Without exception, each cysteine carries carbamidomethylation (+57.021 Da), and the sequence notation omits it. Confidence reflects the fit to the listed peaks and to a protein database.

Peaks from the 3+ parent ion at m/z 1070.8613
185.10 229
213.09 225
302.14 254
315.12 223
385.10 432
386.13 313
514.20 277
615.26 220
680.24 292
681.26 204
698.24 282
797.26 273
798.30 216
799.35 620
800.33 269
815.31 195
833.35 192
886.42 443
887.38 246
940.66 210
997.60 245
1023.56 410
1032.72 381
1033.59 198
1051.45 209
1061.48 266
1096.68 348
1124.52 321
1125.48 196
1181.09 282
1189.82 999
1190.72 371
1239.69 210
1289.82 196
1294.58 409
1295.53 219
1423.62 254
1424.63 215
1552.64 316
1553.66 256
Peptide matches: {"ETGDETTVWQALTLLEEGLTHSPSNAQFK(+8.01)": 0.99}
Chemical formula: C134[13C]6H216N34[15N]2O50
Calculated monoisotopic mass: 3209.5608 Da
Precursor error: +0.4 ppm
Share of listed intensity explained: 70%
Protein: N-alpha-acetyltransferase 25, NatB auxiliary subunit (NAA25, Q14CX7)
Position in protein: 481-509
Taxon: Homo sapiens
Neutral mass: 3209.562 Da
Assignments: 213.09: b2-H2O | 302.14: y2 | 385.10: b4-H2O | 514.20: b5-H2O | 615.26: y5 | 799.35: y7 | 800.33: y7 isotope | 815.31: b8-H2O | 833.35: b8 or y15^2 | 886.42: y8 | 887.38: y8 isotope | 940.66: y17^2 | 1023.56: y9 | 1032.72: y19^2 | 1096.68: y20^2 | 1124.52: y10 | 1125.48: y10 isotope | 1181.09: y21-NH3^2 or y21-H2O^2 | 1189.82: y21^2 | 1289.82: y23^2 or b24-H2O^2 | 1294.58: y12 | 1295.53: y12 isotope | 1423.62: y13 | 1424.63: y13 isotope | 1552.64: y14 | 1553.66: y14 isotope

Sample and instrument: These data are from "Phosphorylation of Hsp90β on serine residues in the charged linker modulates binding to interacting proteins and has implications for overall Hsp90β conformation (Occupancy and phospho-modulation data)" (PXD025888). Sample source (organism): Homo sapiens. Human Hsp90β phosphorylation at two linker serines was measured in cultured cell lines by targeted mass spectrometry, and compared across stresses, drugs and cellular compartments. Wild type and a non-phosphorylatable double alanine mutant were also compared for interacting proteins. Measured on Orbitrap Fusion. Expect fragment mass errors of up to 0.5 m/z.